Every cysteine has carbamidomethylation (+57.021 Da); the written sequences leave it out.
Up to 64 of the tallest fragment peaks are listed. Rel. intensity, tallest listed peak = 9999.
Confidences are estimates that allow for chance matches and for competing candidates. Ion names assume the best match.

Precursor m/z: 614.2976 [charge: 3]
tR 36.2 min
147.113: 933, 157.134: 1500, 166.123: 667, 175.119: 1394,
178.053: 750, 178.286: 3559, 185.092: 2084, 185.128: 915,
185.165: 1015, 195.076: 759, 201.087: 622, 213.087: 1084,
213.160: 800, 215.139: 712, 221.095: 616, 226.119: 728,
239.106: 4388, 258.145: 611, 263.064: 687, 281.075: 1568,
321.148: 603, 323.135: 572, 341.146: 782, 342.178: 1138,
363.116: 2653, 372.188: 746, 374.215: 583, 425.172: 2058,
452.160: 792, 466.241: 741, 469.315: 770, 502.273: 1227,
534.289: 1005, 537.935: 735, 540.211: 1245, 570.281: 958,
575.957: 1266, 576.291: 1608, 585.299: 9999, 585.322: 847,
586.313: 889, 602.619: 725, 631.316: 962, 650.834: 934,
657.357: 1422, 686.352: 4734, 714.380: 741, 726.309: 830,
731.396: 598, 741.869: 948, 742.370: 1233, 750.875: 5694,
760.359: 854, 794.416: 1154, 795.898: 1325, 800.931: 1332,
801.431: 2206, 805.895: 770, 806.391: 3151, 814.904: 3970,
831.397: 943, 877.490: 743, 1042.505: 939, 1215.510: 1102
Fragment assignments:
* 175.12 = y1 +R
* 374.22 = y3 +AQ
* 502.27 = y4 +Q
* 631.32 = y5 +E
* 760.36 = y6 +E
* 831.40 = y7 +A
* 586.31 = y10^2 +RLA
* 650.83 = y11^2 +E
* 686.35 = y12^2 +A
* 750.88 = y13^2 +E
* 814.90 = y14^2 +Q
* 575.96 = y15^3 +P
* 213.09 = b2 +DP
* 341.15 = b3 +Q
* 741.87 = y13-H2O^2
* 805.90 = y14-H2O^2
* 806.39 = y14-NH3^2
* 195.08 = b2-H2O
* 323.14 = b3-H2O
* 185.09 = a2
* 576.29 = y15^3 isotope
* 742.37 = y13-H2O^2 isotope
Proposed peptide: DPQEAERLAAEEQAQR
Chance of being right: 99%
Modifications: none; Monoisotopic mass: 1839.8711 Da; Explained intensity: 39%; Backbone bonds with an ion: 12 of 15; Species: Escherichia coli; Residues whose order the peaks leave open: R7-A9, A14-Q15

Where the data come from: The sample analysed here came from Escherichia coli. Protease for the digest: trypsin. Instrument of acquisition: Orbitrap Fusion Lumos.